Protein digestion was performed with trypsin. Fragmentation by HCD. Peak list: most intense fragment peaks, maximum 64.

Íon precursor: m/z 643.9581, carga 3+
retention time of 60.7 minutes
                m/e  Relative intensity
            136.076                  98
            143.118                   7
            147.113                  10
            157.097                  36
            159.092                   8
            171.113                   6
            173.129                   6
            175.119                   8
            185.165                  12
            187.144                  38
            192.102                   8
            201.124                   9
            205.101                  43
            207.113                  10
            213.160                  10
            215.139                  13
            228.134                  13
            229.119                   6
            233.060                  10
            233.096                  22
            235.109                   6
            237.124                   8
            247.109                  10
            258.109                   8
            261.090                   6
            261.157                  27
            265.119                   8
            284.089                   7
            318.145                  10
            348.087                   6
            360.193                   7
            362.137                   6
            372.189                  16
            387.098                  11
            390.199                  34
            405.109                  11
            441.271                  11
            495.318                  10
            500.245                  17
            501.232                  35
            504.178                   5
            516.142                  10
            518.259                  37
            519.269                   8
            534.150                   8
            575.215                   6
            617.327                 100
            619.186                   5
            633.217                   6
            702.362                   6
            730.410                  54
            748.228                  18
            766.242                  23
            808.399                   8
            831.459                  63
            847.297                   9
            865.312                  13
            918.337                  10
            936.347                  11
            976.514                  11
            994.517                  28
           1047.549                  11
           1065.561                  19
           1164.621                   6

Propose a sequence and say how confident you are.
#1 TMEGDCEVAYTIVQEGGK - firm, 99%

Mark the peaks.
136.076 is imm(Y); 143.118 is int(VA-CO); 147.113 is y1+; 171.113 is int(VA); 185.165 is int(IV-CO); 187.144 is int(TI-CO); 201.124 is int(EV-CO); 205.101 is a2+; 207.113 is int(AY-CO); 213.160 is int(IV); 215.139 is int(TI); 228.134 is int(VQ); 229.119 is int(EV); 233.060 is int(CE); 233.096 is b2+; 235.109 is int(AY); 237.124 is int(YT-CO); 247.109 is int(YT-H2O); 258.109 is int(QE); 261.090 is int(ME); 261.157 is y3+; 265.119 is int(YT); 348.087 is int(DCE); 362.137 is b3+; 372.189 is y4-H2O+; 390.199 is y4+; 405.109 is int(EGDC); 500.245 is y5-H2O+; 501.232 is y5-NH3+; 518.259 is y5+; 617.327 is y6+; 619.186 is b6-H2O+; 730.410 is y7+; 748.228 is b7-H2O+; 766.242 is b7+; 831.459 is y8+; 847.297 is b8-H2O+; 865.312 is b8+; 918.337 is b9-H2O+; 936.347 is b9+; 976.514 is y9-H2O+; 994.517 is y9+; 1047.549 is y10-H2O+; 1065.561 is y10+; 1164.621 is y11+